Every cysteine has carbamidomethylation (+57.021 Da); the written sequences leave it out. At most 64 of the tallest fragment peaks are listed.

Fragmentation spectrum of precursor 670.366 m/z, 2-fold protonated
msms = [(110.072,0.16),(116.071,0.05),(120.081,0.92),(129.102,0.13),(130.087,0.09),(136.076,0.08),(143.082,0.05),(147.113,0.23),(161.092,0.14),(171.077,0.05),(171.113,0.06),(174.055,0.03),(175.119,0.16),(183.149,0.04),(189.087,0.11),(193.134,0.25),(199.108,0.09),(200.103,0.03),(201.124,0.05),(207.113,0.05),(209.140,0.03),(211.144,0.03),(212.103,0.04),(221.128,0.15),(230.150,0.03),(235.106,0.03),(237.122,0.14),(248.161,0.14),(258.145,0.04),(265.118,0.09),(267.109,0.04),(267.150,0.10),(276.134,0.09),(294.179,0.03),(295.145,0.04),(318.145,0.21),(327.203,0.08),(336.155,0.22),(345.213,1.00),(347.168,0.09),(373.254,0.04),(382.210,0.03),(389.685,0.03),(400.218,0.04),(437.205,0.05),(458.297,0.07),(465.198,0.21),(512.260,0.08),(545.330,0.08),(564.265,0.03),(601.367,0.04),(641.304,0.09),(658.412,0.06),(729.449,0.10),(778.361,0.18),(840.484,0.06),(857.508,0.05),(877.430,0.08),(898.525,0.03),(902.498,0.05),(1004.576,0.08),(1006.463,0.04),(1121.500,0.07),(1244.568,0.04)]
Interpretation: TSFFQALSIPTK [0.99]
Modifications: none
Formula: C63H98N14O18
Calculated mass: 1338.7184 Da
Intensity explained: 66%
Bond coverage: 10 of 11
Order not fixed by the main ion series: T1-S2
Explained peaks:
345.213 y3
120.081 imm F
147.113 y1
336.155 b3
318.145 b3-H2O
248.161 y2
161.092 a2
129.102 y1-H2O
189.087 b2
267.150 int. FF-CO
729.449 y7
347.168 int. FQA
130.087 y1-NH3
276.134 int. FQ
199.108 int. PT
1004.576 y9
327.203 y3-H2O
545.330 y5
458.297 y4
171.113 int. PT-CO
658.412 y6
840.484 y8-NH3
857.508 y8
201.124 int. LS
171.077 b2-H2O
207.113 int. SF-CO
295.145 int. FF
400.218 int. QALS
183.149 int. IP-CO
211.144 int. IP
200.103 int. QA
230.150 y2-H2O
235.106 int. SF

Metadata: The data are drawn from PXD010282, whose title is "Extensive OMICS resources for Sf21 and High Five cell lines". The study covers Spodoptera frugiperda and Trichoplusia ni. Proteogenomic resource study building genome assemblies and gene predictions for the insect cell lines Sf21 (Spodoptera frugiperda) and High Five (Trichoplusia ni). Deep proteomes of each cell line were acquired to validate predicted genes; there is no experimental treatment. Sample conditions: strain: Sf21; material: cells; extract: tryptic peptides, high pH reversed-phase prefractionated; method: MaxQuant Andromeda peak list, HCD FTMS. enzyme=trypsin. Processing: isotope clusters collapsed and converted to charge 1; other peaks left as measured.